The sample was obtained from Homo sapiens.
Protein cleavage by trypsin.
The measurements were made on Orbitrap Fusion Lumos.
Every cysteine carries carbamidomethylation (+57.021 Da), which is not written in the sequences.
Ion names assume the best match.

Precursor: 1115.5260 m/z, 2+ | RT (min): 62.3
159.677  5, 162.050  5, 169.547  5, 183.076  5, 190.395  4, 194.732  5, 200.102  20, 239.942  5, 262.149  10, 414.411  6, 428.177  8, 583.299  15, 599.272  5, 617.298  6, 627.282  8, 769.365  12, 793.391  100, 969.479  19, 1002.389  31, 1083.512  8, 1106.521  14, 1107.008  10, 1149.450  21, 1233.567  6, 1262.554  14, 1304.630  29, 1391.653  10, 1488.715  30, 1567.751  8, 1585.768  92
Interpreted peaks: y(5) = 583.30, y(7) = 769.37, y(9) = 969.48, y(10) = 1106.52, y(12) = 1304.63, y(13) = 1391.65, y(14) = 1488.72, y(15) = 1585.77, y(15)^2 = 793.39, b(2) = 200.10, y(15)-H2O = 1567.75, b(2)-NH3 = 183.08, b(7)-H2O = 627.28, precursor-NH3^2 = 1107.01, internal PPSPTH = 617.30
Interpretation: AQASGTEPPSPTHSLGEGGFFR
Reliability: strong, 90%
Share of listed intensity explained: 73%
Cleavages seen: 9 of 21
Taxon: Homo sapiens
Order not fixed by the main ion series: A1-Q2, A3-E7, P11-T12, S14-L15, G16-E17, G18-R22